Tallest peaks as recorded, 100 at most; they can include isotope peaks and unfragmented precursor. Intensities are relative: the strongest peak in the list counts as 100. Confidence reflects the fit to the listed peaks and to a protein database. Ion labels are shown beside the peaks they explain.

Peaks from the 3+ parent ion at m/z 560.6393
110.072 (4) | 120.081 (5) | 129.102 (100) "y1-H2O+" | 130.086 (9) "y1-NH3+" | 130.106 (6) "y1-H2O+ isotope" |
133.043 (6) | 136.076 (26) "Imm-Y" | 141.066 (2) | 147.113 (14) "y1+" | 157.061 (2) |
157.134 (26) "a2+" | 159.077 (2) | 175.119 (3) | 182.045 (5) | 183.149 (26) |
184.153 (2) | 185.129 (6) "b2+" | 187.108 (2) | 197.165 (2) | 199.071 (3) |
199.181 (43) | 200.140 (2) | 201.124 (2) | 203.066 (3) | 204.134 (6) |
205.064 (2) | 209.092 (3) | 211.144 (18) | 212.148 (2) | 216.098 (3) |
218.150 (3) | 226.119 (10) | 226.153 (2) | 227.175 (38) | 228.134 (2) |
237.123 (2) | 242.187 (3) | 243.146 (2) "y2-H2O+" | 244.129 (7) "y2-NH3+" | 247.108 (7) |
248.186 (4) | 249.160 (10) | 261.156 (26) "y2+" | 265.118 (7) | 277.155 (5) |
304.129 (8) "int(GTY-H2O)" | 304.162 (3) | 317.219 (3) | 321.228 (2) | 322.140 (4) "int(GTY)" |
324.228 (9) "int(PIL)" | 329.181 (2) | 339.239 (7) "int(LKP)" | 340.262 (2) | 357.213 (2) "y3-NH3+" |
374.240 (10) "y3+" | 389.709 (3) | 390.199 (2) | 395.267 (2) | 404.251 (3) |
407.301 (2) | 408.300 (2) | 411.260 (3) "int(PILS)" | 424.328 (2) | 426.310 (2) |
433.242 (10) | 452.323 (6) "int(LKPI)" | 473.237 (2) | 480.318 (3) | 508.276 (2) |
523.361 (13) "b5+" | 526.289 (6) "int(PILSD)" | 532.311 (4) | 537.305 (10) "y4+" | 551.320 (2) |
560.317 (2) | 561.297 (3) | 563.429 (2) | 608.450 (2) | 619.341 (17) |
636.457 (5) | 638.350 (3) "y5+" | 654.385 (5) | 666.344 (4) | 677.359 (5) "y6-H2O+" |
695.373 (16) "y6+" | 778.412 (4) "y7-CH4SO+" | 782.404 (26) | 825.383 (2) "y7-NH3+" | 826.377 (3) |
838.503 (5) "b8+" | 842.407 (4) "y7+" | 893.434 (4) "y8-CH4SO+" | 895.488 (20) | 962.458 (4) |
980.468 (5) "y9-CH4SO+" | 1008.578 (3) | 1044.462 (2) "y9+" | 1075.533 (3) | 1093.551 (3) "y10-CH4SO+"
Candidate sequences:
  ALKPILSDM[+15.9949]GTYLNK - secure
Error: -0.2 ppm
Explained intensity: 47%
Backbone bonds with an ion: 10 of 14
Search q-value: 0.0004

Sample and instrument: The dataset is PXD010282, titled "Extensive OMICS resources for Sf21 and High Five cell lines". The study's record names Spodoptera frugiperda and Trichoplusia ni. Sample conditions: strain: Sf21; material: cells; extract: tryptic peptides, high pH reversed-phase prefractionated; method: MaxQuant Andromeda peak list, HCD FTMS. Proteins were proteolysed with trypsin. These are deconvoluted peaks, so an ion of higher charge, the precursor included, can appear at its 1+ m/z.